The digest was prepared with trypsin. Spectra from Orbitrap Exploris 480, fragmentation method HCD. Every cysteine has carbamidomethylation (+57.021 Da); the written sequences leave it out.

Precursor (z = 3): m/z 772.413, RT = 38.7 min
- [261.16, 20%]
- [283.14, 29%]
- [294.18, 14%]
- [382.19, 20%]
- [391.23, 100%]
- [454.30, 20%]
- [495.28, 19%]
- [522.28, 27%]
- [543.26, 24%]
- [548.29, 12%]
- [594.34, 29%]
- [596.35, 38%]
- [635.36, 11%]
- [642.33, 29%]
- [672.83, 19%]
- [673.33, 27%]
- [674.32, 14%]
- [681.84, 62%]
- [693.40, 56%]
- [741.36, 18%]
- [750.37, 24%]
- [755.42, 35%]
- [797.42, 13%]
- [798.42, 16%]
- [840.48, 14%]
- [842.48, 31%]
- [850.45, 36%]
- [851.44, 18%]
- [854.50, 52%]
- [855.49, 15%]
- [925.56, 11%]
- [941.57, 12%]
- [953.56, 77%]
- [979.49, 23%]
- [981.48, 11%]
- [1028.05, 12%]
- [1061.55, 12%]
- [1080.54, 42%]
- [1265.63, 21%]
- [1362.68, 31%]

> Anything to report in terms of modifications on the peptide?
Modifications to report: none.

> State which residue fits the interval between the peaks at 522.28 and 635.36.
Gap of 113.08 observed, consistent with residue mass 113.08 for leucine or isoleucine (L/I).

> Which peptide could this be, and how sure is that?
{"LFPFHLVVPGQTENTLMPFK": "99%"}

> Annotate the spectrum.
294.18 (y2) | 391.23 (y3) | 522.28 (y4) | 635.36 (y5) | 850.45 (y7) | 979.49 (y8) | 1080.54 (y9) | 1265.63 (y11) | 1362.68 (y12) | 681.84 (y12^2) | 1028.05 (y18^2) | 261.16 (b2) | 642.33 (b5) | 755.42 (b6) | 854.50 (b7) | 953.56 (b8) | 672.83 (y12-18^2) | 673.33 (y12-17^2) | 925.56 (a8) | 283.14 (int PGQ) | 382.19 (int PFH) | 495.28 (int PFHL) | 594.34 (int PFHLV)